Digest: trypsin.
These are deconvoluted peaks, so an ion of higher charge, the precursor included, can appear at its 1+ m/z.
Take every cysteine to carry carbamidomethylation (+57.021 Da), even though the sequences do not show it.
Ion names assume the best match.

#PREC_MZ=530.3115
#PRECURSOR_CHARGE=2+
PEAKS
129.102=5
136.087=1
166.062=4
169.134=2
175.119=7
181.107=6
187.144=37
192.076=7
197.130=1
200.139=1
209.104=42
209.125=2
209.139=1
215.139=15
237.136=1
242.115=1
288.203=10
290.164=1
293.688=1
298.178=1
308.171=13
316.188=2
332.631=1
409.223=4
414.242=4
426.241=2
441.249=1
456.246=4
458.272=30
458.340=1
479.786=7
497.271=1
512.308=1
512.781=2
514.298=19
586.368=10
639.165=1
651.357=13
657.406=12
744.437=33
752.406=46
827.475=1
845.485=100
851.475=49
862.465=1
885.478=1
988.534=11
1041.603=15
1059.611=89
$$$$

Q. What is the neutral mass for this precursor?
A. 1058.608 Da, from (m/z − 1.00728) × 2.

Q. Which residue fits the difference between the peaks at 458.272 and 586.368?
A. The difference is 128.096, which corresponds to lysine (K), residue mass 128.095.

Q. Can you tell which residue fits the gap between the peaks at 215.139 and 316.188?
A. Measured gap 101.049 versus residue mass 101.048: a match to threonine (T).

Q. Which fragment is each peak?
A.
175.119,y1 +R
458.272,y4 +PVS
586.368,y5 +K
293.688,y5^2
657.406,y6 +A
744.437,y7 +S
845.485,y8 +T
479.786,y9^2 +L
215.139,b2 +TL
316.188,b3 +T
441.249,y4-NH3
827.475,y8-H2O
414.242,y8-H2O^2
197.130,b2-H2O
298.178,b3-H2O
456.246,b5-H2O
187.144,a2
1059.611,precursor
200.139,internal AK

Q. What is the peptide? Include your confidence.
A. TLTSAKPVSR
Est. probability: 99%

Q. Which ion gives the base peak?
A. The ion at m/z 845.485 is y8, corresponding to the last 8 residues (TSAKPVSR), charge 1+.

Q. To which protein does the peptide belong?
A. Uncharacterized protein LOC118277469 isoform X1 (LOC118277469, A0A9R0EX24, Spodoptera frugiperda), residues 8214 to 8223; number of other genes with the same peptide: 2.

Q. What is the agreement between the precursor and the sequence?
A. Theory gives m/z 530.3115; the error is then 0.0 ppm.